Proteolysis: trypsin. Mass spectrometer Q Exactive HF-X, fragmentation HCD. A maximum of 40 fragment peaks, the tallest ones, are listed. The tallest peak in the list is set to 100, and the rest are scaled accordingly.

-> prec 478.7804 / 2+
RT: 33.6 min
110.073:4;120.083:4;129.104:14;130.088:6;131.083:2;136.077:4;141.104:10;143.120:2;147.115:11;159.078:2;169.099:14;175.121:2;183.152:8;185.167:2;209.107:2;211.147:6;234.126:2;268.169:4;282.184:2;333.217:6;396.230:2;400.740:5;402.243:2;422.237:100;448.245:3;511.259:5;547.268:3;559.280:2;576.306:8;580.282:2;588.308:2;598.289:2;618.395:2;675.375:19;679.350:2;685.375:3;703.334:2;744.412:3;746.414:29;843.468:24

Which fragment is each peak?
y1-H2O = 129.104, y1-NH3 = 130.088, internal PA-CO = 141.104, y1 = 147.115, internal PA = 169.099, a2 = 183.152, b2 = 211.147, internal PAV = 268.169, b3 = 282.184, y3 = 333.217, internal PAVQ = 396.230, y8++ = 422.237, y4 = 448.245, internal PAVQD = 511.259, y5-NH3 = 559.280, y5 = 576.306, internal PAVQDS = 598.289, y6 = 675.375, y7 = 746.414, y8 = 843.468

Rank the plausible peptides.
IPAVQDSVK (confident, 99%)

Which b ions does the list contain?
b2 and b3.

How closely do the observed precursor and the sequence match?
Error in ppm: +13.0 (calculated m/z 478.7742).

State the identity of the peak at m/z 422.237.
Assignment for m/z 422.237: y8++, i.e. the last 8 residues (PAVQDSVK), charge 2+.

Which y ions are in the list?
y1, y3, y4, y5, y6, y7 and y8.